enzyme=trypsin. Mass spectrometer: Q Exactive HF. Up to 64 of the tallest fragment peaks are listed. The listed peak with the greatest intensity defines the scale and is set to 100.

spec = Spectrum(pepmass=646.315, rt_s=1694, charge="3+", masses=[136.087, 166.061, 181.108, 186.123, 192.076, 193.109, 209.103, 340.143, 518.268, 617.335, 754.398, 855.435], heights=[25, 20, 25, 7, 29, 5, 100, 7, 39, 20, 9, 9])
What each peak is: 209.103 = b2, 518.268 = y6, 181.108 = a2, 617.335 = y7, 754.398 = y8, 855.435 = y9, 340.143 = b3, 186.123 = int GK
Sequences that fit:
1. AHMEEDAGKLTHVGGATGR (good)
Formula: C79H129N27O28S | Theoretical neutral mass: 1935.9221 Da | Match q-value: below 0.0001